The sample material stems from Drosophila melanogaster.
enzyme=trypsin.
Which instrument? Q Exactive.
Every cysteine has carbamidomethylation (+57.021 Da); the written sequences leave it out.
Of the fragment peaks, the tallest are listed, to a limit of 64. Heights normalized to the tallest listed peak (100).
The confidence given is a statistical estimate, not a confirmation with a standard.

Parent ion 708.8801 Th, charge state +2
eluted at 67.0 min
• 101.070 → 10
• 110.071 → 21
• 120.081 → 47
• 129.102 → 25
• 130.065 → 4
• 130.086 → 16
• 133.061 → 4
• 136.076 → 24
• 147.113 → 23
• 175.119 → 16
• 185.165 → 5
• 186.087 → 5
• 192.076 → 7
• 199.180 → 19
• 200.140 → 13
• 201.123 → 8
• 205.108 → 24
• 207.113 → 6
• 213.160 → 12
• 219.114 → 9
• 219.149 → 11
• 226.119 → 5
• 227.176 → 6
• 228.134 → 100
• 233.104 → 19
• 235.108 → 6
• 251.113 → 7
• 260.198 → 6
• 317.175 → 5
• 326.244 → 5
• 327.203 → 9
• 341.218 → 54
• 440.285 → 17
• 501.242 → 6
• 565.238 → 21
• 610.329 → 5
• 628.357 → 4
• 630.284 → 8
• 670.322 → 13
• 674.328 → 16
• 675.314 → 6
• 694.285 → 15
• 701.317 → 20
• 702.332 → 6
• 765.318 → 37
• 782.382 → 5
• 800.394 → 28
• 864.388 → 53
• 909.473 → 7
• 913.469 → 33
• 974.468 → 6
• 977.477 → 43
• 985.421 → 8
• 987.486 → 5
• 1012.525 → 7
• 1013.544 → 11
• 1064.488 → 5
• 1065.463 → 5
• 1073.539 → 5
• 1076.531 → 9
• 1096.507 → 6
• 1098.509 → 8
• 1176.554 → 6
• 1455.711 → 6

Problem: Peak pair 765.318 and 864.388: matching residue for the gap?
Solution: The distance between the peaks is 99.070, which fits the residue mass of valine (V), 99.068.

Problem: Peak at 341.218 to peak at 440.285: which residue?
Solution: Measured gap 99.067 versus residue mass 99.068: a match to valine (V).

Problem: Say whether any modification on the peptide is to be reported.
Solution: Yes. To be listed: oxidation on M11.

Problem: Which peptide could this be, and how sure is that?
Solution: LNIVIVAEGAM[+15.9949]DR (0.99)

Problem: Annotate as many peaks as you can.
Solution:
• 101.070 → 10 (n/a)
• 110.071 → 21 (n/a)
• 120.081 → 47 (n/a)
• 129.102 → 25 (n/a)
• 130.065 → 4 (n/a)
• 130.086 → 16 (n/a)
• 133.061 → 4 (n/a)
• 136.076 → 24 (n/a)
• 147.113 → 23 (n/a)
• 175.119 → 16 (y_1)
• 185.165 → 5 (n/a)
• 186.087 → 5 (n/a)
• 192.076 → 7 (n/a)
• 199.180 → 19 (n/a)
• 200.140 → 13 (a_2)
• 201.123 → 8 (n/a)
• 205.108 → 24 (n/a)
• 207.113 → 6 (n/a)
• 213.160 → 12 (n/a)
• 219.114 → 9 (n/a)
• 219.149 → 11 (n/a)
• 226.119 → 5 (n/a)
• 227.176 → 6 (n/a)
• 228.134 → 100 (b_2)
• 233.104 → 19 (n/a)
• 235.108 → 6 (n/a)
• 251.113 → 7 (n/a)
• 260.198 → 6 (n/a)
• 317.175 → 5 (n/a)
• 326.244 → 5 (internal IVI)
• 327.203 → 9 (internal NIV)
• 341.218 → 54 (b_3)
• 440.285 → 17 (b_4)
• 501.242 → 6 (y_5-CH4SO)
• 565.238 → 21 (y_5)
• 610.329 → 5 (n/a)
• 628.357 → 4 (n/a)
• 630.284 → 8 (y_6-CH4SO)
• 670.322 → 13 (n/a)
• 674.328 → 16 (n/a)
• 675.314 → 6 (n/a)
• 694.285 → 15 (y_6)
• 701.317 → 20 (y_7-CH4SO)
• 702.332 → 6 (n/a)
• 765.318 → 37 (y_7)
• 782.382 → 5 (n/a)
• 800.394 → 28 (y_8-CH4SO)
• 864.388 → 53 (y_8)
• 909.473 → 7 (n/a)
• 913.469 → 33 (y_9-CH4SO)
• 974.468 → 6 (n/a)
• 977.477 → 43 (y_9)
• 985.421 → 8 (n/a)
• 987.486 → 5 (n/a)
• 1012.525 → 7 (n/a)
• 1013.544 → 11 (n/a)
• 1064.488 → 5 (n/a)
• 1065.463 → 5 (n/a)
• 1073.539 → 5 (n/a)
• 1076.531 → 9 (y_10)
• 1096.507 → 6 (n/a)
• 1098.509 → 8 (n/a)
• 1176.554 → 6 (n/a)
• 1455.711 → 6 (n/a)

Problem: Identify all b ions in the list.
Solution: b2, b3 and b4.